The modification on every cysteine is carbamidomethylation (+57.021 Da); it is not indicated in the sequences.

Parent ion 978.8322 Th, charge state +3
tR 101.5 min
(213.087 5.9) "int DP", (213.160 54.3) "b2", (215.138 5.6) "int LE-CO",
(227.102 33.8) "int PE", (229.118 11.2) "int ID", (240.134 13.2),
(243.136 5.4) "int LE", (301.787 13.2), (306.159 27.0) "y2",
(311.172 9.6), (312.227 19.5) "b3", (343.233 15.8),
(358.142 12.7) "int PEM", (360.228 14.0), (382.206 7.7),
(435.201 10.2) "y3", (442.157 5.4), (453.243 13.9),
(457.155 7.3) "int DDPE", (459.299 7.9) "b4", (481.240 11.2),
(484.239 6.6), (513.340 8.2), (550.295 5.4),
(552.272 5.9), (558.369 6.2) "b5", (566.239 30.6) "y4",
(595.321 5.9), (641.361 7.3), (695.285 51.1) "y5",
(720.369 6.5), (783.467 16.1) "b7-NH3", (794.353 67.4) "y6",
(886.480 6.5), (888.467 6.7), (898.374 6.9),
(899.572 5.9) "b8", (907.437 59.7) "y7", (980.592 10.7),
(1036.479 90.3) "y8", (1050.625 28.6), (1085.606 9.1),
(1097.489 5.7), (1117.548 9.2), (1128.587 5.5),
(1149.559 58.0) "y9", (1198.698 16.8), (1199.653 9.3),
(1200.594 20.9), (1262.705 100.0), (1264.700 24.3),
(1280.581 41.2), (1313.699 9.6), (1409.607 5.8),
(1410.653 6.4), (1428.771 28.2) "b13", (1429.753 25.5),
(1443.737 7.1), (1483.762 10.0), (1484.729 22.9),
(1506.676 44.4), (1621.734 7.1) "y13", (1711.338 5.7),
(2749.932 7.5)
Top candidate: IVVFVNKVDAIDDPEMLELVEMEMR
Chance of being right: 0.99
Next best: none close
Mods: none
Elemental formula: C129H212N30O41S3
Calculated mass: 2933.4588 Da
Precursor error: +5.4 ppm
Explained intensity: 51%
Backbone bonds with an ion: 15 of 24
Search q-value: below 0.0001
Protein match: Elongation factor Tu (SMACR_02588, A0A8S8ZRP3)
Protein positions: 219-243
Species: Sordaria macrospora
Observed mass: 2933.475 Da
Order not fixed by the main ion series: I1-V2, N6-V8, D9-D12, P14-M16, M24-R25

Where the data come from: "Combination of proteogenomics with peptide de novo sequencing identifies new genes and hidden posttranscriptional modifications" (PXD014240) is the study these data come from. Species sampled: Sordaria macrospora. Sample conditions: strain: R19027 (wild type); genotype: wild type; genome: PRJNA391581; material: mycelium; time: 7 days; medium: BMM liquid medium; method: trypsin digestion, pH 8. The protein sample was treated with trypsin for digestion.